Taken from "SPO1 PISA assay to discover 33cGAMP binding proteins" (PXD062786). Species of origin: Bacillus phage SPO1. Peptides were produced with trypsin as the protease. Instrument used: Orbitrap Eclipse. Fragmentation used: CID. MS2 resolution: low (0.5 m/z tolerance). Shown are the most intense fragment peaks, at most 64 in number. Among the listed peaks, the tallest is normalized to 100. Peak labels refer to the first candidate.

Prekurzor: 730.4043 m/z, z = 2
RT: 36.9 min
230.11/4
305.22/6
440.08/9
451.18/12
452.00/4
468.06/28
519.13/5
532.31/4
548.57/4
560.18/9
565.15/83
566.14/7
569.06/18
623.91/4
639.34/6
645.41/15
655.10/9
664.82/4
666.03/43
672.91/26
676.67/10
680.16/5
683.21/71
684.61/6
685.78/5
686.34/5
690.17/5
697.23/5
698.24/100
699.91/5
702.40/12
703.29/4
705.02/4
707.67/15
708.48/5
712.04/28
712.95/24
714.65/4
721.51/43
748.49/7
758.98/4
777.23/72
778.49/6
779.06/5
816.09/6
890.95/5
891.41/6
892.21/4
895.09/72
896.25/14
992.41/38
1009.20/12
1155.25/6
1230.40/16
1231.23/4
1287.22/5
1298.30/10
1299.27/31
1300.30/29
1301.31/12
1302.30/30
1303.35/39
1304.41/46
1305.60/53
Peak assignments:
451.18 y1
565.15 y2
680.16 y3
777.23 y4
891.41 y5
992.41 y6
468.06 b1
569.06 b2
683.21 b3
1009.20 b6
440.08 a1
655.10 a3
721.51 precursor-H2O^2
452.00 y1 isotope
566.14 y2 isotope
Proposed peptide: [TMTpro]-YTNPDNK[TMTpro]
P(correct): 99%
PTMs: a TMTpro tag on the N-terminus and a TMTpro tag on K7; Chemical formula: C52[13C]14H104N12[15N]4O20; Share of listed intensity explained: 35%; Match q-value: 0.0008; Residues whose order the peaks leave open: none